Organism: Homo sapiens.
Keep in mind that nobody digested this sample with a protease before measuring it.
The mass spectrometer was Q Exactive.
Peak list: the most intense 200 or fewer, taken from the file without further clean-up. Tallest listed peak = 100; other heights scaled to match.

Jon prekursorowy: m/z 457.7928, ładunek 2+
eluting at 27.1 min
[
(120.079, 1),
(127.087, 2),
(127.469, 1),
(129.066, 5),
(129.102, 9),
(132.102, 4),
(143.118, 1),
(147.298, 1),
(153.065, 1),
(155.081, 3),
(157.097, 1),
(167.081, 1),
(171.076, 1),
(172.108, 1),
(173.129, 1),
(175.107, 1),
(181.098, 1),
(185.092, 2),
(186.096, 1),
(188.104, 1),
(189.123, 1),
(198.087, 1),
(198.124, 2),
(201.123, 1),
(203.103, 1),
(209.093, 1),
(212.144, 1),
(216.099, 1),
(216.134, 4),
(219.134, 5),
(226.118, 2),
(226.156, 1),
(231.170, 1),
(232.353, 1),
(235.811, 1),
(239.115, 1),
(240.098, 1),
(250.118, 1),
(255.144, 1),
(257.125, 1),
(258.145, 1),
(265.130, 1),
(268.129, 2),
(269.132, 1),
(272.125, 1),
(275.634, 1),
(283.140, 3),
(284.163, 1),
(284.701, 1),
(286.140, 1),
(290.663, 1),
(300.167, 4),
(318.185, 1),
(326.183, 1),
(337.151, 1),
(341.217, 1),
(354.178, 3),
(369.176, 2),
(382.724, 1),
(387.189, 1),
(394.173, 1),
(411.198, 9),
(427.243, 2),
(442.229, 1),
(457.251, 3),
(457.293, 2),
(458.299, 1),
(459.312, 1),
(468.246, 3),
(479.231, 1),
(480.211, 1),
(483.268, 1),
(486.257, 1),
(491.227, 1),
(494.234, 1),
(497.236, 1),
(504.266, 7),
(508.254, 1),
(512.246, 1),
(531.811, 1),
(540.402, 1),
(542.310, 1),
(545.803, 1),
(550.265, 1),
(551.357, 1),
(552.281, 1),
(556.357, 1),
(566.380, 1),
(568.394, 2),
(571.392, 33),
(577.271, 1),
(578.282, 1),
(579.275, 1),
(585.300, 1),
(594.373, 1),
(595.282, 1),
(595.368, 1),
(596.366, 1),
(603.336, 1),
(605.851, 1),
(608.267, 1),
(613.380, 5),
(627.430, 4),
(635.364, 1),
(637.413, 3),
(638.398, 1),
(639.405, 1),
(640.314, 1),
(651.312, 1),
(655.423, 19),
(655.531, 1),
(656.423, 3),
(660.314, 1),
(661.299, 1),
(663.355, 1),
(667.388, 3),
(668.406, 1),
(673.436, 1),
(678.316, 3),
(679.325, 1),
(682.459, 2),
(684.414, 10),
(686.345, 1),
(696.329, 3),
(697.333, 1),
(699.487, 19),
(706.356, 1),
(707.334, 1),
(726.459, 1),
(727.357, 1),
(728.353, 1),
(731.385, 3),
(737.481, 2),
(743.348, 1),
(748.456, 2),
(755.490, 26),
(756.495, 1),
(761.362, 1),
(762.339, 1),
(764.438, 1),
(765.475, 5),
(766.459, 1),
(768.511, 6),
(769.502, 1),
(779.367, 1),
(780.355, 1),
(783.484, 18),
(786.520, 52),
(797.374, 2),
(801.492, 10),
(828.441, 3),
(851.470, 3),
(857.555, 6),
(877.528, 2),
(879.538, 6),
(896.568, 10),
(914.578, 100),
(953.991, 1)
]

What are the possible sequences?
GASKLRAVL (confident, 99%)

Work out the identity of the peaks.
b(2)	129.07
y(1)	132.10
a(3)	188.10
b(3)-H2O	198.09
b(3)	216.10
y(2)	231.17
b(4)-H2O	326.18
y(5)	571.39
b(6)-H2O	595.37
b(6)	613.38
a(7)	656.42
b(7)-NH3	667.39
y(6)-NH3	682.46
b(7)	684.41
y(6)	699.49
a(8)	755.49
a(8) M+1	756.50
b(8)-H2O	765.48
b(8)-NH3	766.46
y(7)-H2O	768.51
b(8)	783.48
y(7)	786.52
y(8)	857.56
prec	914.58
Looks chimeric with: GPQQPSTTV [z=2] - b(2) 155.08, y(2) 219.13, b(3) 283.14, b(4) 411.20, y(5) 504.27, b(5) 508.25, b(6) 595.28, b(7) 696.33, b(8) 797.37